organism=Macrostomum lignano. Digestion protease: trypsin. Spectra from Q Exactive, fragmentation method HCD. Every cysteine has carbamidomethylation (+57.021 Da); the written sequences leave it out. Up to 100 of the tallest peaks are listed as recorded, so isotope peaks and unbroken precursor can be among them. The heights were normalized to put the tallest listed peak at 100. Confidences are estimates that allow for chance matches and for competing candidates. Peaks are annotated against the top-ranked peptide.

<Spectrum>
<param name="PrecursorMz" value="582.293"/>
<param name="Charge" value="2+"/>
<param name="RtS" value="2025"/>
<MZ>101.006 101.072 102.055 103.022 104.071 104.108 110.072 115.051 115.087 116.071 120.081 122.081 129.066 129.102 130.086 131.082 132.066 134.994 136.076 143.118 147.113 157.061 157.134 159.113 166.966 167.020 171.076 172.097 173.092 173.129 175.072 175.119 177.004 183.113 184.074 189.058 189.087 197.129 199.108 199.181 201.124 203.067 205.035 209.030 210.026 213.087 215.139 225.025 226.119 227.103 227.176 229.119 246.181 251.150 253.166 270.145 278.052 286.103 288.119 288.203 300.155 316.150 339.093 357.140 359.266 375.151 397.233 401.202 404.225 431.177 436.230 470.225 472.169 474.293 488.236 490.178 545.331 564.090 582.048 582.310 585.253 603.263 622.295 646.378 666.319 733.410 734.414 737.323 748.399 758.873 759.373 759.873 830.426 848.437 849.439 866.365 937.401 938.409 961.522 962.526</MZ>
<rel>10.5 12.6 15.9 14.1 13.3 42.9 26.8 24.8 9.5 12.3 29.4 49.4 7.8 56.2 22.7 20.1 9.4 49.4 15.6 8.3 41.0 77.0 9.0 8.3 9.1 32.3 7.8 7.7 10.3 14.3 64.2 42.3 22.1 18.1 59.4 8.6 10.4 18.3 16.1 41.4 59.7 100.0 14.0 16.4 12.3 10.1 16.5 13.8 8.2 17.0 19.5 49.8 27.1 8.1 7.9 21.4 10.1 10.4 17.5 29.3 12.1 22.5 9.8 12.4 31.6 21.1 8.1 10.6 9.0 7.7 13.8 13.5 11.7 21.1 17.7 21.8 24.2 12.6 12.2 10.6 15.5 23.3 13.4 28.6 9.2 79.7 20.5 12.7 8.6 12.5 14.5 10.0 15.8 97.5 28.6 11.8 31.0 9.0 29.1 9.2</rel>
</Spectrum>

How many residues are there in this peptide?
Residue count: 11.

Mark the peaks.
129.10 (y1-H2O), 130.09 (y1-NH3), 147.11 (y1), 175.07 (a2), 203.07 (b2), 246.18 (y2), 288.12 (internal-TAD), 300.16 (internal-ADL), 316.15 (b3), 359.27 (y3), 375.15 (internal-DSTA), 401.20 (internal-TADL), 431.18 (b4), 474.29 (y4), 545.33 (y5), 646.38 (y6), 733.41 (y7), 734.41 (y7 iso1), 830.43 (y8-H2O), 848.44 (y8), 849.44 (y8 iso1), 961.52 (y9), 962.53 (y9 iso1)

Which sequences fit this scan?
SDLDSTADLVK
Match confidence: 0.99
Lower-ranked matches: n/a

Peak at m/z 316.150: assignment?
m/z 316.150 is assigned as b3, that is, the first 3 residues (SDL), charge 1+.

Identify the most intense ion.
At m/z 203.067 the ion is b2, which denotes the first 2 residues (SD), charge 1+.

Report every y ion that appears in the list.
y1, y2, y3, y4, y5, y6, y7, y8 and y9.